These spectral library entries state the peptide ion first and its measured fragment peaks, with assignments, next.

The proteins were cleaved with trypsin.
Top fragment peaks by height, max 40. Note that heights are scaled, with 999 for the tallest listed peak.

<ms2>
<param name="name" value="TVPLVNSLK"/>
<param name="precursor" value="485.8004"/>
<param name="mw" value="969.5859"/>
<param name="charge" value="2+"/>
<mz_values>129.102 143.118 147.111 156.120 173.128 183.149 201.123 201.135 211.144 260.194 301.151 310.213 347.227 396.226 405.203 414.240 424.255 461.273 493.275 511.295 560.340 578.364 596.379 606.360 624.368 673.424 734.421 770.478 797.385 899.496</mz_values>
<intensity_values>166 31 63 23 543 141 98 37 92 14 15 33 24 12 19 11 30 73 27 54 279 10 20 26 20 235 11 999 27 21</intensity_values>
<label>"y1-H2O+" "" "y1+" "" "a2+" "internal PL-CO" "b2+" "" "internal PL" "y2+" "internal VNS" "internal VPL" "y3+" "" "" "" "internal PLVN" "y4+" "" "" "y5+" "" "a6+" "b6-H2O+" "b6+" "y6+" "" "y7+" "" ""</label>
</ms2>
P(correct): 99%

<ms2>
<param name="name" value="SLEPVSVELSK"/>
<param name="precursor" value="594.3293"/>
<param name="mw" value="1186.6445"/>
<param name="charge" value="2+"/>
<mz_values>103.130 110.071 120.081 129.102 136.075 147.109 156.134 159.104 169.132 171.115 173.129 181.097 187.117 197.128 201.123 209.092 215.134 234.145 280.163 316.150 330.166 347.230 377.182 476.269 484.272 494.262 498.258 512.272 575.336 597.361 625.356 662.372 712.387 761.441 840.483 858.494 943.460 969.526 987.535 1115.623</mz_values>
<intensity_values>38 31 30 306 21 51 34 26 125 22 889 27 44 60 465 43 22 53 25 33 63 60 26 142 26 26 24 111 73 26 74 416 32 158 34 999 34 84 160 51</intensity_values>
<label>"" "" "" "y1-H2O+" "" "" "" "" "internal PV-CO" "" "a2+" "" "" "internal PV" "b2+" "" "" "y2+" "" "internal SVE" "b3+" "y3+" "" "y4+" "" "" "" "internal PVSVE" "y5+" "" "internal PVSVEL" "y6+" "b7+" "y7+" "y8-H2O+" "y8+" "" "y9-H2O+" "y9+" ""</label>
</ms2>
P(correct): 99%

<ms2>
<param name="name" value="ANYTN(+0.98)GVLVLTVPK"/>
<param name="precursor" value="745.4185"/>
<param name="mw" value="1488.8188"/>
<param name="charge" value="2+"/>
<mz_values>120.081 129.102 136.075 147.112 169.060 174.159 186.089 215.139 226.147 230.112 237.124 244.159 281.124 302.148 343.233 349.150 359.171 444.285 508.292 557.355 571.276 579.293 589.280 599.280 607.292 617.282 625.301 627.279 635.287 653.300 657.358 663.309 674.369 681.290 699.328 769.516 925.607 1040.641 1141.689 1289.593</mz_values>
<intensity_values>221 727 692 143 222 397 901 234 129 260 133 999 195 861 158 175 246 179 146 227 136 184 224 183 342 153 221 144 353 304 225 131 433 285 203 403 279 458 443 134</intensity_values>
<label>"" "y1-H2O+" "imm. Y" "y1+" "b2-NH3+" "" "b2+" "" "" "" "" "" "" "" "y3+" "b3+" "" "y4+" "" "y5+" "" "" "" "" "" "" "" "" "" "" "" "" "" "" "" "y7+" "y9+" "y10+" "y11+" ""</label>
</ms2>
P(correct): 99%

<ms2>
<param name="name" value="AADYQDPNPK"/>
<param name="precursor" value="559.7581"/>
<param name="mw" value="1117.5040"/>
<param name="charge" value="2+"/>
<mz_values>102.053 110.071 112.050 115.086 127.086 129.098 136.073 143.084 147.110 159.076 171.091 175.118 187.072 192.077 201.123 212.102 226.148 233.245 244.159 251.098 258.109 279.097 292.129 315.166 341.183 358.210 367.173 369.181 402.682 407.156 431.210 438.234 455.262 570.288 681.321 698.346 785.353 804.362 861.412 976.434</mz_values>
<intensity_values>61 85 127 538 60 306 371 542 162 53 87 87 78 74 44 104 96 97 599 385 408 54 66 30 45 74 30 35 30 83 36 64 999 244 195 348 64 112 353 450</intensity_values>
<label>"" "" "" "a2+" "" "" "imm. Y" "b2+" "y1+" "internal AD-CO" "" "" "internal AD" "" "" "internal PN" "" "" "" "" "b3+" "internal DY" "internal YQ" "" "y3-NH3+" "y3+" "" "" "" "internal DYQ" "y7++" "y4-NH3+" "y4+" "y5+" "y6-NH3+" "y6+" "" "" "y7+" "y8+"</label>
</ms2>
P(correct): 99%

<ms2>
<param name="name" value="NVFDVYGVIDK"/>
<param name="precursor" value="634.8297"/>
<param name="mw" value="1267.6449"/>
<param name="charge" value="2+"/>
<mz_values>120.081 129.102 136.075 141.102 143.069 147.113 169.097 186.123 214.118 219.149 235.115 253.166 262.140 320.161 362.171 375.224 435.188 469.259 474.291 476.210 479.243 487.269 497.253 507.238 515.263 525.248 531.315 537.233 543.259 561.269 565.230 571.253 582.258 653.329 681.324 694.379 793.446 908.473 1055.540 1164.594</mz_values>
<intensity_values>108 43 19 105 14 42 115 999 257 15 21 84 117 57 62 139 67 60 35 28 60 43 154 39 143 136 158 53 157 71 65 62 68 36 66 217 154 224 533 43</intensity_values>
<label>"imm. F" "y1-H2O+" "imm. Y" "" "" "y1+" "" "a2+" "b2+" "" "" "" "y2+" "internal VYG" "internal VFD" "y3+" "internal DVYG" "" "y4+" "b4+" "" "" "" "" "" "" "y5+" "" "" "" "" "" "" "" "" "y6+" "y7+" "y8+" "y9+" ""</label>
</ms2>
P(correct): 99%